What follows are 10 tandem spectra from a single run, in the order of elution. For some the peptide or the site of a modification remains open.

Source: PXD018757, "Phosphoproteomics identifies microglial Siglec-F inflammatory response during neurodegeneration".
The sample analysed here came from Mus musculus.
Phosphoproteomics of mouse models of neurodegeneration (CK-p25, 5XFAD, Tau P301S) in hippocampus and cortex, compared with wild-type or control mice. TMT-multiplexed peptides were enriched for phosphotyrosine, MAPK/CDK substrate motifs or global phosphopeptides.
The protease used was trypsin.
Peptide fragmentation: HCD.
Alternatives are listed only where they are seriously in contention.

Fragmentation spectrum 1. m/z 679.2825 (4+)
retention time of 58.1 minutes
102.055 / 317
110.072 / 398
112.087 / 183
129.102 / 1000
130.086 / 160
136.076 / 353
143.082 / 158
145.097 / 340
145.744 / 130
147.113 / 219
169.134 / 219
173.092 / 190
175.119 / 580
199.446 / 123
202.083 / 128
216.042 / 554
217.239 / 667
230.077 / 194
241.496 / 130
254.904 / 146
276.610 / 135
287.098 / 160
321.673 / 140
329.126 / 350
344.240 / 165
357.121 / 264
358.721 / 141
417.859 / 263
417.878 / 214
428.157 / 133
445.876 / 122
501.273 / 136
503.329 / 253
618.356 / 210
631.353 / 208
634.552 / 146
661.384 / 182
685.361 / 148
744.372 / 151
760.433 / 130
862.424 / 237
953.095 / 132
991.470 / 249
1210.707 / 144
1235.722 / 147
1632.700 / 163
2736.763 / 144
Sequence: NDGVKES[Phospho]SES[Phospho]TNTTIEDEDTKVR [10%]; else NDGVKESS[Phospho]ES[Phospho]TNTTIEDEDTKVR [5%]; else NDGVKESS[Phospho]ESTNTT[Phospho]IEDEDTKVR [5%]; else NDGVKESS[Phospho]ESTNT[Phospho]TIEDEDTKVR [5%]
Observed mass: 2713.101 Da
Assignments, taking the likeliest candidate:
102.055 / 317 (imm. E)
110.072 / 398 (n/a)
112.087 / 183 (imm. R-NH3)
129.102 / 1000 (n/a)
130.086 / 160 (n/a)
136.076 / 353 (n/a)
143.082 / 158 (n/a)
145.097 / 340 (n/a)
145.744 / 130 (n/a)
147.113 / 219 (n/a)
169.134 / 219 (n/a)
173.092 / 190 (n/a)
175.119 / 580 (y1)
199.446 / 123 (n/a)
202.083 / 128 (a2)
216.042 / 554 (n/a)
217.239 / 667 (n/a)
230.077 / 194 (b2)
241.496 / 130 (n/a)
254.904 / 146 (n/a)
276.610 / 135 (n/a)
287.098 / 160 (b3)
321.673 / 140 (n/a)
329.126 / 350 (n/a)
344.240 / 165 (n/a)
357.121 / 264 (n/a)
358.721 / 141 (n/a)
417.859 / 263 (n/a)
417.878 / 214 (n/a)
428.157 / 133 (n/a)
445.876 / 122 (n/a)
501.273 / 136 (n/a)
503.329 / 253 (y4)
618.356 / 210 (y5)
631.353 / 208 (n/a)
634.552 / 146 (n/a)
661.384 / 182 (n/a)
685.361 / 148 (n/a)
744.372 / 151 (n/a)
760.433 / 130 (n/a)
862.424 / 237 (y7)
953.095 / 132 (n/a)
991.470 / 249 (y8)
1210.707 / 144 (n/a)
1235.722 / 147 (n/a)
1632.700 / 163 (n/a)
2736.763 / 144 (n/a)

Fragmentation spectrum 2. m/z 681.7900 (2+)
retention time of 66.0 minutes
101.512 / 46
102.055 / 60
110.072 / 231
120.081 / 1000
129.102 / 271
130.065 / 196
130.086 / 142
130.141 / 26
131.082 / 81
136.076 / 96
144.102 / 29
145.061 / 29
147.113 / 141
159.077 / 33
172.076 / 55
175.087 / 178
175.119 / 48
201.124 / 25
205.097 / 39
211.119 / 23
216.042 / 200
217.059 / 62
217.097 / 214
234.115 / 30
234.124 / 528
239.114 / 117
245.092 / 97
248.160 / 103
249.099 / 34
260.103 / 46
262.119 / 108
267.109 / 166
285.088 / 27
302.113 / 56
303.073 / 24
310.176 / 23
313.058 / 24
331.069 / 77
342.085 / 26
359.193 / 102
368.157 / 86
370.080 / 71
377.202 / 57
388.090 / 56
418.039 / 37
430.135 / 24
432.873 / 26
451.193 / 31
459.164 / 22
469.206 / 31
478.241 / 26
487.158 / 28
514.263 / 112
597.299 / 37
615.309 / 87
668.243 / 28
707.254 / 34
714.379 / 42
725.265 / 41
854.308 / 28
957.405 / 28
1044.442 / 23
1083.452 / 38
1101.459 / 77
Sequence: NFGSY[Phospho]VTHETK [99%]
PTMs: phosphorylation on Y5; Observed mass: 1361.565 Da
Assignments:
101.512 / 46 (n/a)
102.055 / 60 (imm. E)
110.072 / 231 (imm. H)
120.081 / 1000 (imm. F)
129.102 / 271 (y1-H2O)
130.065 / 196 (n/a)
130.086 / 142 (y1-NH3)
130.141 / 26 (n/a)
131.082 / 81 (n/a)
136.076 / 96 (imm. Y)
144.102 / 29 (n/a)
145.061 / 29 (internal-GS)
147.113 / 141 (y1)
159.077 / 33 (n/a)
172.076 / 55 (n/a)
175.087 / 178 (n/a)
175.119 / 48 (n/a)
201.124 / 25 (internal-VT)
205.097 / 39 (internal-FG)
211.119 / 23 (internal-TH-CO)
216.042 / 200 (imm. Y(ph))
217.059 / 62 (n/a)
217.097 / 214 (n/a)
234.115 / 30 (n/a)
234.124 / 528 (a2)
239.114 / 117 (internal-TH)
245.092 / 97 (b2-NH3)
248.160 / 103 (y2)
249.099 / 34 (internal-HE-H2O)
260.103 / 46 (n/a)
262.119 / 108 (b2)
267.109 / 166 (internal-HE)
285.088 / 27 (n/a)
302.113 / 56 (b3-NH3)
303.073 / 24 (internal-SY[Phospho]-CO)
310.176 / 23 (n/a)
313.058 / 24 (internal-SY[Phospho]-H2O)
331.069 / 77 (internal-SY[Phospho])
342.085 / 26 (n/a)
359.193 / 102 (y3-H2O)
368.157 / 86 (internal-THE)
370.080 / 71 (internal-GSY[Phospho]-H2O)
377.202 / 57 (y3)
388.090 / 56 (internal-GSY[Phospho])
418.039 / 37 (n/a)
430.135 / 24 (internal-SY[Phospho]V)
432.873 / 26 (n/a)
451.193 / 31 (n/a)
459.164 / 22 (n/a)
469.206 / 31 (internal-THET)
478.241 / 26 (n/a)
487.158 / 28 (internal-GSY[Phospho]V)
514.263 / 112 (y4)
597.299 / 37 (y5-H2O)
615.309 / 87 (y5)
668.243 / 28 (n/a)
707.254 / 34 (n/a)
714.379 / 42 (y6)
725.265 / 41 (n/a)
854.308 / 28 (n/a)
957.405 / 28 (y7)
1044.442 / 23 (y8)
1083.452 / 38 (y9-H2O)
1101.459 / 77 (y9)

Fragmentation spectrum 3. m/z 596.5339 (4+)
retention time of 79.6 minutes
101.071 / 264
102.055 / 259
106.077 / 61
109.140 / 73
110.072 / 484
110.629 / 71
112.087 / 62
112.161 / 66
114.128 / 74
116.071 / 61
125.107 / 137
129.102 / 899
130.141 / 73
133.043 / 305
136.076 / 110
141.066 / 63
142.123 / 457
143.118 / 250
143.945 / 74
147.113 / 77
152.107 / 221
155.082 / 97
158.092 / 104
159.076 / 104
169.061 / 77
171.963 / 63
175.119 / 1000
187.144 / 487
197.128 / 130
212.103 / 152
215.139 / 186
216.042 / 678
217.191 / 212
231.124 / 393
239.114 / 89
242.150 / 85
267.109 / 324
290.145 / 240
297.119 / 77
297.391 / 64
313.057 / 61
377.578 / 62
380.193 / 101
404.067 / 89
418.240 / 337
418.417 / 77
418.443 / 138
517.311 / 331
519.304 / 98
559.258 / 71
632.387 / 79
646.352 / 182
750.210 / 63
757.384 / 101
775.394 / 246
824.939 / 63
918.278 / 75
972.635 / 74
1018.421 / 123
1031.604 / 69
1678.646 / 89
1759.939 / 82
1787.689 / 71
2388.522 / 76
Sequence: LTGIKHELQANC[Carbamidomethyl]Y[Phospho]EEVKDR [90%]
PTMs: carbamidomethylation on C12 and phosphorylation on Y13; Organism: Mus musculus; Observed mass: 2382.106 Da
Assignments:
101.071 / 264 (imm. Q)
102.055 / 259 (imm. E)
106.077 / 61 (n/a)
109.140 / 73 (n/a)
110.072 / 484 (imm. H)
110.629 / 71 (n/a)
112.087 / 62 (imm. R-NH3)
112.161 / 66 (n/a)
114.128 / 74 (n/a)
116.071 / 61 (n/a)
125.107 / 137 (n/a)
129.102 / 899 (n/a)
130.141 / 73 (n/a)
133.043 / 305 (imm. C(cam))
136.076 / 110 (imm. Y)
141.066 / 63 (n/a)
142.123 / 457 (n/a)
143.118 / 250 (n/a)
143.945 / 74 (n/a)
147.113 / 77 (n/a)
152.107 / 221 (n/a)
155.082 / 97 (n/a)
158.092 / 104 (y1-NH3)
159.076 / 104 (n/a)
169.061 / 77 (n/a)
171.963 / 63 (n/a)
175.119 / 1000 (y1)
187.144 / 487 (a2)
197.128 / 130 (b2-H2O)
212.103 / 152 (n/a)
215.139 / 186 (b2)
216.042 / 678 (imm. Y(ph))
217.191 / 212 (n/a)
231.124 / 393 (n/a)
239.114 / 89 (n/a)
242.150 / 85 (n/a)
267.109 / 324 (n/a)
290.145 / 240 (y2)
297.119 / 77 (n/a)
297.391 / 64 (n/a)
313.057 / 61 (n/a)
377.578 / 62 (n/a)
380.193 / 101 (internal-HEL)
404.067 / 89 (n/a)
418.240 / 337 (y3)
418.417 / 77 (n/a)
418.443 / 138 (n/a)
517.311 / 331 (y4)
519.304 / 98 (n/a)
559.258 / 71 (n/a)
632.387 / 79 (b6-H2O)
646.352 / 182 (y5)
750.210 / 63 (n/a)
757.384 / 101 (y6-H2O)
775.394 / 246 (y6)
824.939 / 63 (n/a)
918.278 / 75 (n/a)
972.635 / 74 (n/a)
1018.421 / 123 (y7)
1031.604 / 69 (n/a)
1678.646 / 89 (n/a)
1759.939 / 82 (n/a)
1787.689 / 71 (n/a)
2388.522 / 76 (n/a)

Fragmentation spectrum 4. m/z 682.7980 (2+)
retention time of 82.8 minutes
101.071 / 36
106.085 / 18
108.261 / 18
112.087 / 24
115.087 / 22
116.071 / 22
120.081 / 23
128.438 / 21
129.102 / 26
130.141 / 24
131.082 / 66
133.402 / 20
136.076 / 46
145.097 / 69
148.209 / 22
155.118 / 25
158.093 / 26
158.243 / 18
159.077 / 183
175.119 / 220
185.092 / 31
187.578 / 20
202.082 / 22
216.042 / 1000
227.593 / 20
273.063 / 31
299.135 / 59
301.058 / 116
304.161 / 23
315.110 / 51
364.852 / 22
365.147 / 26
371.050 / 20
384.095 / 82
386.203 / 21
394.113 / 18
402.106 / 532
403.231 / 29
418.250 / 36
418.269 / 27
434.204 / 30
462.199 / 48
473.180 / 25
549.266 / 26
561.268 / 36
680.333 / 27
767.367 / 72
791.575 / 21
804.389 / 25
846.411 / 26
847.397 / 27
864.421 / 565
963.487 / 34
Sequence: TGY[Phospho]VPSNYVER [99%]
PTMs: phosphorylation on Y3; Organism: Mus musculus; Observed mass: 1363.581 Da
Assignments:
101.071 / 36 (n/a)
106.085 / 18 (n/a)
108.261 / 18 (n/a)
112.087 / 24 (imm. R-NH3)
115.087 / 22 (n/a)
116.071 / 22 (n/a)
120.081 / 23 (n/a)
128.438 / 21 (n/a)
129.102 / 26 (n/a)
130.141 / 24 (n/a)
131.082 / 66 (a2)
133.402 / 20 (n/a)
136.076 / 46 (imm. Y)
145.097 / 69 (n/a)
148.209 / 22 (n/a)
155.118 / 25 (n/a)
158.093 / 26 (y1-NH3)
158.243 / 18 (n/a)
159.077 / 183 (b2)
175.119 / 220 (y1)
185.092 / 31 (internal-PS)
187.578 / 20 (n/a)
202.082 / 22 (internal-SN)
216.042 / 1000 (imm. Y(ph))
227.593 / 20 (n/a)
273.063 / 31 (internal-GY[Phospho]-CO)
299.135 / 59 (internal-PSN)
301.058 / 116 (internal-GY[Phospho])
304.161 / 23 (y2)
315.110 / 51 (n/a)
364.852 / 22 (n/a)
365.147 / 26 (internal-SNY)
371.050 / 20 (n/a)
384.095 / 82 (b3-H2O)
386.203 / 21 (y3-NH3)
394.113 / 18 (n/a)
402.106 / 532 (b3)
403.231 / 29 (y3)
418.250 / 36 (n/a)
418.269 / 27 (n/a)
434.204 / 30 (n/a)
462.199 / 48 (internal-PSNY)
473.180 / 25 (n/a)
549.266 / 26 (y4-NH3)
561.268 / 36 (internal-PSNYV)
680.333 / 27 (y5)
767.367 / 72 (y6)
791.575 / 21 (n/a)
804.389 / 25 (n/a)
846.411 / 26 (y7-H2O)
847.397 / 27 (y7-NH3)
864.421 / 565 (y7)
963.487 / 34 (y8)

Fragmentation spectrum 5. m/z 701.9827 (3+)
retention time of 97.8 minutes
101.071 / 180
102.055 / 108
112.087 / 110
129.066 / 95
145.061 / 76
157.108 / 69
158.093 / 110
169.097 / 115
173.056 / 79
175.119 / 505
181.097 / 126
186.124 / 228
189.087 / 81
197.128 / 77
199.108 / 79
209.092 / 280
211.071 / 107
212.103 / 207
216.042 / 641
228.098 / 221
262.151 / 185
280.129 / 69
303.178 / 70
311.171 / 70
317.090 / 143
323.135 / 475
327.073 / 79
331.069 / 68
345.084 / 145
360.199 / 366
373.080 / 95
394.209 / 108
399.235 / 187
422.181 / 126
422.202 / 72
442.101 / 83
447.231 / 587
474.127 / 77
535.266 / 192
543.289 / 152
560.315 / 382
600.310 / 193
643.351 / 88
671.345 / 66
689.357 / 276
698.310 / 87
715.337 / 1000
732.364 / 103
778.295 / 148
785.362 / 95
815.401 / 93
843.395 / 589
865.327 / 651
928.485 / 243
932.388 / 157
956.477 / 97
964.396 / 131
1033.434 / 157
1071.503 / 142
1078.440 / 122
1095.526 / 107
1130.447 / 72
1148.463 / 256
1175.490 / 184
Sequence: RIEGSGDQIDTY[Phospho]ELSGGAR [99%]
PTMs: phosphorylation on Y12; Organism: Mus musculus; Observed mass: 2102.926 Da
Assignments:
101.071 / 180 (imm. Q)
102.055 / 108 (imm. E)
112.087 / 110 (imm. R-NH3)
129.066 / 95 (internal-GA)
145.061 / 76 (internal-GS)
157.108 / 69 (y1-H2O)
158.093 / 110 (y1-NH3)
169.097 / 115 (n/a)
173.056 / 79 (internal-GD)
175.119 / 505 (y1)
181.097 / 126 (n/a)
186.124 / 228 (n/a)
189.087 / 81 (n/a)
197.128 / 77 (n/a)
199.108 / 79 (n/a)
209.092 / 280 (n/a)
211.071 / 107 (n/a)
212.103 / 207 (n/a)
216.042 / 641 (imm. Y(ph))
228.098 / 221 (n/a)
262.151 / 185 (n/a)
280.129 / 69 (n/a)
303.178 / 70 (y3)
311.171 / 70 (n/a)
317.090 / 143 (internal-TY[Phospho]-CO)
323.135 / 475 (n/a)
327.073 / 79 (internal-TY[Phospho]-H2O)
331.069 / 68 (n/a)
345.084 / 145 (internal-TY[Phospho])
360.199 / 366 (y4)
373.080 / 95 (internal-Y[Phospho]E)
394.209 / 108 (n/a)
399.235 / 187 (b3)
422.181 / 126 (n/a)
422.202 / 72 (b8^2+)
442.101 / 83 (n/a)
447.231 / 587 (y5)
474.127 / 77 (internal-TY[Phospho]E)
535.266 / 192 (n/a)
543.289 / 152 (b5)
560.315 / 382 (y6)
600.310 / 193 (b6)
643.351 / 88 (n/a)
671.345 / 66 (y7-H2O)
689.357 / 276 (y7)
698.310 / 87 (b7-NH3)
715.337 / 1000 (b7)
732.364 / 103 (n/a)
778.295 / 148 (n/a)
785.362 / 95 (n/a)
815.401 / 93 (a8)
843.395 / 589 (b8)
865.327 / 651 (n/a)
928.485 / 243 (a9)
932.388 / 157 (y8)
956.477 / 97 (b9)
964.396 / 131 (n/a)
1033.434 / 157 (y9)
1071.503 / 142 (b10)
1078.440 / 122 (n/a)
1095.526 / 107 (n/a)
1130.447 / 72 (y10-H2O)
1148.463 / 256 (y10)
1175.490 / 184 (n/a)

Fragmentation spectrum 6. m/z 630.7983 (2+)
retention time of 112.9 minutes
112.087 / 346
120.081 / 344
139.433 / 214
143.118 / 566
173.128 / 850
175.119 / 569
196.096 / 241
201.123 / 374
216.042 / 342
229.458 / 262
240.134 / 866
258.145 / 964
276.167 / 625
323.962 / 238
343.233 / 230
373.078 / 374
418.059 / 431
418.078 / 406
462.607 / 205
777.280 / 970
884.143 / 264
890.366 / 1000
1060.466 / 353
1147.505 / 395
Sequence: ISGLIY[Phospho]EETR [99%]
PTMs: phosphorylation on Y6; Observed mass: 1259.582 Da
Assignments:
112.087 / 346 (imm. R-NH3)
120.081 / 344 (n/a)
139.433 / 214 (n/a)
143.118 / 566 (n/a)
173.128 / 850 (a2)
175.119 / 569 (y1)
196.096 / 241 (n/a)
201.123 / 374 (b2)
216.042 / 342 (imm. Y(ph))
229.458 / 262 (n/a)
240.134 / 866 (b3-H2O)
258.145 / 964 (b3)
276.167 / 625 (y2)
323.962 / 238 (n/a)
343.233 / 230 (n/a)
373.078 / 374 (internal-Y[Phospho]E)
418.059 / 431 (n/a)
418.078 / 406 (n/a)
462.607 / 205 (n/a)
777.280 / 970 (y5)
884.143 / 264 (n/a)
890.366 / 1000 (y6)
1060.466 / 353 (y8)
1147.505 / 395 (y9)

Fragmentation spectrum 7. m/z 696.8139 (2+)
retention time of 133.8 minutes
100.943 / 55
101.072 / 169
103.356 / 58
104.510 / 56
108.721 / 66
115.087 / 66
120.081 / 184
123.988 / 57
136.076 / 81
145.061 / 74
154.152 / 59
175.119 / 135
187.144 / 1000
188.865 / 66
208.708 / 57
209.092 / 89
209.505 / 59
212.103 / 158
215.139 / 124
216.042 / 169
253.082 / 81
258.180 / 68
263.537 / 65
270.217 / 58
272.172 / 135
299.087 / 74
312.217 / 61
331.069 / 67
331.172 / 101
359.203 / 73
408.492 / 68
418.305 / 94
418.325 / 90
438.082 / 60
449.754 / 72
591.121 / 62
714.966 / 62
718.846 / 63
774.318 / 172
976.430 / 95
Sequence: TLDSGGFY[Phospho]ISPR [85%]
PTMs: phosphorylation on Y8; Organism: Mus musculus; Observed mass: 1391.613 Da
Assignments:
100.943 / 55 (n/a)
101.072 / 169 (n/a)
103.356 / 58 (n/a)
104.510 / 56 (n/a)
108.721 / 66 (n/a)
115.087 / 66 (n/a)
120.081 / 184 (imm. F)
123.988 / 57 (n/a)
136.076 / 81 (imm. Y)
145.061 / 74 (internal-SG)
154.152 / 59 (n/a)
175.119 / 135 (y1)
187.144 / 1000 (a2)
188.865 / 66 (n/a)
208.708 / 57 (n/a)
209.092 / 89 (n/a)
209.505 / 59 (n/a)
212.103 / 158 (n/a)
215.139 / 124 (b2)
216.042 / 169 (imm. Y(ph))
253.082 / 81 (n/a)
258.180 / 68 (n/a)
263.537 / 65 (n/a)
270.217 / 58 (n/a)
272.172 / 135 (y2)
299.087 / 74 (n/a)
312.217 / 61 (n/a)
331.069 / 67 (n/a)
331.172 / 101 (n/a)
359.203 / 73 (y3)
408.492 / 68 (n/a)
418.305 / 94 (n/a)
418.325 / 90 (n/a)
438.082 / 60 (n/a)
449.754 / 72 (n/a)
591.121 / 62 (n/a)
714.966 / 62 (n/a)
718.846 / 63 (n/a)
774.318 / 172 (n/a)
976.430 / 95 (y8)

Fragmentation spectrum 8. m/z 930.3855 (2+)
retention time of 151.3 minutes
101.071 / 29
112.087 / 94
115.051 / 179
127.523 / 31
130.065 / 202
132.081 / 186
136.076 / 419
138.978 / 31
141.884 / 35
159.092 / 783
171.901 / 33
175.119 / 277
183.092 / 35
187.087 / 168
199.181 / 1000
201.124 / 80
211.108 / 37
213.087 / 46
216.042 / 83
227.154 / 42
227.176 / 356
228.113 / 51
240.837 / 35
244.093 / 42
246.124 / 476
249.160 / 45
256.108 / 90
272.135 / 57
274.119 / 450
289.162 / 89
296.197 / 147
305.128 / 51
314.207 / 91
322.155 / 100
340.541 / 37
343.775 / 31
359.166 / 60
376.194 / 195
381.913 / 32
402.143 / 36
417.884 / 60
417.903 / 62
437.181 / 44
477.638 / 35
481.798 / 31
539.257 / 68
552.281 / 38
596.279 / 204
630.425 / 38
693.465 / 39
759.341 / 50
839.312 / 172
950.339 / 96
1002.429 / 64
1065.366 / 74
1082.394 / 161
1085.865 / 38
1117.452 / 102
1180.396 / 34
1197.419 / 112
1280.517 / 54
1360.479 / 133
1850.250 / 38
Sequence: LISWYDNEY[Phospho]GYSNR [99%]
PTMs: phosphorylation on Y9; Observed mass: 1858.756 Da
Assignments:
101.071 / 29 (n/a)
112.087 / 94 (imm. R-NH3)
115.051 / 179 (n/a)
127.523 / 31 (n/a)
130.065 / 202 (n/a)
132.081 / 186 (n/a)
136.076 / 419 (imm. Y)
138.978 / 31 (n/a)
141.884 / 35 (n/a)
159.092 / 783 (imm. W)
171.901 / 33 (n/a)
175.119 / 277 (y1)
183.092 / 35 (n/a)
187.087 / 168 (n/a)
199.181 / 1000 (a2)
201.124 / 80 (internal-IS)
211.108 / 37 (n/a)
213.087 / 46 (n/a)
216.042 / 83 (imm. Y(ph))
227.154 / 42 (n/a)
227.176 / 356 (b2)
228.113 / 51 (n/a)
240.837 / 35 (n/a)
244.093 / 42 (internal-NE)
246.124 / 476 (internal-SW-CO)
249.160 / 45 (n/a)
256.108 / 90 (internal-SW-H2O)
272.135 / 57 (y2-NH3)
274.119 / 450 (internal-SW)
289.162 / 89 (y2)
296.197 / 147 (b3-H2O)
305.128 / 51 (n/a)
314.207 / 91 (b3)
322.155 / 100 (n/a)
340.541 / 37 (n/a)
343.775 / 31 (n/a)
359.166 / 60 (y3-NH3)
376.194 / 195 (y3)
381.913 / 32 (n/a)
402.143 / 36 (n/a)
417.884 / 60 (n/a)
417.903 / 62 (n/a)
437.181 / 44 (internal-SWY)
477.638 / 35 (n/a)
481.798 / 31 (n/a)
539.257 / 68 (y4)
552.281 / 38 (n/a)
596.279 / 204 (y5)
630.425 / 38 (n/a)
693.465 / 39 (n/a)
759.341 / 50 (n/a)
839.312 / 172 (y6)
950.339 / 96 (y7-H2O)
1002.429 / 64 (n/a)
1065.366 / 74 (y8-NH3)
1082.394 / 161 (y8)
1085.865 / 38 (n/a)
1117.452 / 102 (n/a)
1180.396 / 34 (y9-NH3)
1197.419 / 112 (y9)
1280.517 / 54 (n/a)
1360.479 / 133 (y10)
1850.250 / 38 (n/a)

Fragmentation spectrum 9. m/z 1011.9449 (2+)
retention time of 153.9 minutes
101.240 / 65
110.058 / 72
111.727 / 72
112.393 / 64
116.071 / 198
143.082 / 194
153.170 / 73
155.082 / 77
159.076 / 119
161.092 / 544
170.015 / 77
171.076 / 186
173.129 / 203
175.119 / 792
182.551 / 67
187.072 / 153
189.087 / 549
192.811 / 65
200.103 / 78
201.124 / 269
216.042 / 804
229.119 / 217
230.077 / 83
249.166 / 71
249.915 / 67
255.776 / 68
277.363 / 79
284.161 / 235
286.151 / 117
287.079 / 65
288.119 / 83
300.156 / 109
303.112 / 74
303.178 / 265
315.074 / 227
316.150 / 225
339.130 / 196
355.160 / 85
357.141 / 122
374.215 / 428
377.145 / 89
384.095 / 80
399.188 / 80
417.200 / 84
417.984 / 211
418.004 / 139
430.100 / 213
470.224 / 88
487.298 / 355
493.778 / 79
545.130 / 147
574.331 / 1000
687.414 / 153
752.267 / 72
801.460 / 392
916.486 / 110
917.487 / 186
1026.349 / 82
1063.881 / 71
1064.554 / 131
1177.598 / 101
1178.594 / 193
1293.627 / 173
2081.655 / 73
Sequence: TSIDAY[Phospho]DNFDNISLAQR [99%]
PTMs: phosphorylation on Y6; Observed mass: 2021.875 Da
Assignments:
101.240 / 65 (n/a)
110.058 / 72 (n/a)
111.727 / 72 (n/a)
112.393 / 64 (n/a)
116.071 / 198 (n/a)
143.082 / 194 (n/a)
153.170 / 73 (n/a)
155.082 / 77 (n/a)
159.076 / 119 (internal-DA-CO)
161.092 / 544 (a2)
170.015 / 77 (n/a)
171.076 / 186 (b2-H2O)
173.129 / 203 (internal-SI-CO)
175.119 / 792 (y1)
182.551 / 67 (n/a)
187.072 / 153 (internal-DA)
189.087 / 549 (b2)
192.811 / 65 (n/a)
200.103 / 78 (internal-AQ)
201.124 / 269 (internal-SI)
216.042 / 804 (imm. Y(ph))
229.119 / 217 (internal-ID)
230.077 / 83 (internal-DN)
249.166 / 71 (n/a)
249.915 / 67 (n/a)
255.776 / 68 (n/a)
277.363 / 79 (n/a)
284.161 / 235 (b3-H2O)
286.151 / 117 (y2-NH3)
287.079 / 65 (internal-AY[Phospho]-CO)
288.119 / 83 (n/a)
300.156 / 109 (internal-IDA)
303.112 / 74 (n/a)
303.178 / 265 (y2)
315.074 / 227 (internal-AY[Phospho])
316.150 / 225 (internal-SID)
339.130 / 196 (n/a)
355.160 / 85 (n/a)
357.141 / 122 (n/a)
374.215 / 428 (y3)
377.145 / 89 (internal-DNF)
384.095 / 80 (n/a)
399.188 / 80 (b4-H2O)
417.200 / 84 (b4)
417.984 / 211 (n/a)
418.004 / 139 (n/a)
430.100 / 213 (internal-DAY[Phospho])
470.224 / 88 (b5-H2O)
487.298 / 355 (y4)
493.778 / 79 (n/a)
545.130 / 147 (internal-DAY[Phospho]D)
574.331 / 1000 (y5)
687.414 / 153 (y6)
752.267 / 72 (n/a)
801.460 / 392 (y7)
916.486 / 110 (y8)
917.487 / 186 (n/a)
1026.349 / 82 (n/a)
1063.881 / 71 (n/a)
1064.554 / 131 (n/a)
1177.598 / 101 (y10)
1178.594 / 193 (n/a)
1293.627 / 173 (n/a)
2081.655 / 73 (n/a)

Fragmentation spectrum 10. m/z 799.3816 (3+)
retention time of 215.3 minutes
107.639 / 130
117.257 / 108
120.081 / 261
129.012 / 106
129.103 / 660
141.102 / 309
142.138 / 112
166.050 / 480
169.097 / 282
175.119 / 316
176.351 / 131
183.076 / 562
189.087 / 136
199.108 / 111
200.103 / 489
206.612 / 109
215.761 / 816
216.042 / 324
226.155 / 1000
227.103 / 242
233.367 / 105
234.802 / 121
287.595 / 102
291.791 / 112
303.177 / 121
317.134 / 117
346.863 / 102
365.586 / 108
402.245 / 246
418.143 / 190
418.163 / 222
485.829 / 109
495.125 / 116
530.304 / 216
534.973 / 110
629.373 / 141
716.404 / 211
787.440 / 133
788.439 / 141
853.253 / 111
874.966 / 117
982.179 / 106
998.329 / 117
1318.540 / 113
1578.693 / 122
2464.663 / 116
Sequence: AQPAPKPEPSFSEY[Phospho]ASVQVQR [50%]; else AQPAPKPEPSFS[Phospho]EYASVQVQR [25%]; else AQPAPKPEPS[Phospho]FSEYASVQVQR [10%]
Observed mass: 2395.123 Da
Assignments, taking the likeliest candidate:
107.639 / 130 (n/a)
117.257 / 108 (n/a)
120.081 / 261 (imm. F)
129.012 / 106 (n/a)
129.103 / 660 (n/a)
141.102 / 309 (n/a)
142.138 / 112 (n/a)
166.050 / 480 (n/a)
169.097 / 282 (n/a)
175.119 / 316 (y1)
176.351 / 131 (n/a)
183.076 / 562 (b2-NH3)
189.087 / 136 (n/a)
199.108 / 111 (n/a)
200.103 / 489 (b2)
206.612 / 109 (n/a)
215.761 / 816 (n/a)
216.042 / 324 (imm. Y(ph))
226.155 / 1000 (n/a)
227.103 / 242 (n/a)
233.367 / 105 (n/a)
234.802 / 121 (n/a)
287.595 / 102 (n/a)
291.791 / 112 (n/a)
303.177 / 121 (y2)
317.134 / 117 (n/a)
346.863 / 102 (n/a)
365.586 / 108 (n/a)
402.245 / 246 (y3)
418.143 / 190 (n/a)
418.163 / 222 (n/a)
485.829 / 109 (n/a)
495.125 / 116 (n/a)
530.304 / 216 (y4)
534.973 / 110 (n/a)
629.373 / 141 (y5)
716.404 / 211 (y6)
787.440 / 133 (y7)
788.439 / 141 (n/a)
853.253 / 111 (n/a)
874.966 / 117 (n/a)
982.179 / 106 (n/a)
998.329 / 117 (n/a)
1318.540 / 113 (n/a)
1578.693 / 122 (n/a)
2464.663 / 116 (n/a)